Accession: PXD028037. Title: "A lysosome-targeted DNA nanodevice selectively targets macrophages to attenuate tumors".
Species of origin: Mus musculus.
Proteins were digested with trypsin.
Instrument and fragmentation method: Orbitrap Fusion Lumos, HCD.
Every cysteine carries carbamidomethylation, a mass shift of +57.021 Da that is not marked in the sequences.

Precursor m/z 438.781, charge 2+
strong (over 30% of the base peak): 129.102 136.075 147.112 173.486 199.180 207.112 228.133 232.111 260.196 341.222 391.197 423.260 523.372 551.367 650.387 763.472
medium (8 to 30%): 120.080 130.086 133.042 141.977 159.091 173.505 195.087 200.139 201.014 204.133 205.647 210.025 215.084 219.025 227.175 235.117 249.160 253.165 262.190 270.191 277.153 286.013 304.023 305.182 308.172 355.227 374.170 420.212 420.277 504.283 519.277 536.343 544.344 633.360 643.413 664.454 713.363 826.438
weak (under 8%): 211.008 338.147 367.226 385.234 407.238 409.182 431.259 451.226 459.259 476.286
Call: LLNLYIK
Assignment confidence: 50%
Alternatives: LINIYLK - 50%
Mass alone cannot separate the I and L versions.
Neutral mass: 875.547 Da
Fragment annotation, taking the likeliest candidate: 129.102 -> y1-H2O; 130.086 -> y1-NH3; 136.075 -> imm. Y; 147.112 -> y1; 199.180 -> a2; 227.175 -> b2; 260.196 -> y2; 341.222 -> b3; 391.197 -> internal NLY; 423.260 -> y3; 504.283 -> internal LNLY; 536.343 -> y4; 633.360 -> y5-NH3; 650.387 -> y5; 763.472 -> y6